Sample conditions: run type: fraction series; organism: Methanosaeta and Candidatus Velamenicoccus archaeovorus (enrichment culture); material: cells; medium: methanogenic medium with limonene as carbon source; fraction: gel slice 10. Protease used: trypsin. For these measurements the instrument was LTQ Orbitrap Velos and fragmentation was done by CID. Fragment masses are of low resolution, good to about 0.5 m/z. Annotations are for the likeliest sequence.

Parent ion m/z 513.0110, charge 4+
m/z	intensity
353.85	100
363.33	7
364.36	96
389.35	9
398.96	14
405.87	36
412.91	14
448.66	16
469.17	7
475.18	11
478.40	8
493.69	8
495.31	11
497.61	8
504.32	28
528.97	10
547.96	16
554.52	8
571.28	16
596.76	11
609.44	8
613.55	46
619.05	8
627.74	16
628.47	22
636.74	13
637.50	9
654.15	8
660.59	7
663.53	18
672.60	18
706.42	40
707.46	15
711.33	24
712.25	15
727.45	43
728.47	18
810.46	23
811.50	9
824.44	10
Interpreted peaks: 353.85 [y6++], 613.55 [y11++], 706.42 [y6], 711.33 [y13++], 672.60 [b13++], 547.96 [y10++], 571.28 [b5], 707.46 [y6 isotope], 636.74 [b12++], 824.44 [b8], 528.97 [b10++], 389.35 [y7++], 478.40 [b9++], 609.44 [y5], 497.61 [y9++], 363.33 [b7++], 469.17 [b9-H2O++]
Ranking:
  VQTLEGPVMTSEAPVSFEK - high, 90%
Chemical formula: C90H145N21O31S
Mass error: +0.6 ppm
Share of listed intensity explained: 44%
Bonds covered: 9 of 18
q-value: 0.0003
Neutral mass: 2048.015 Da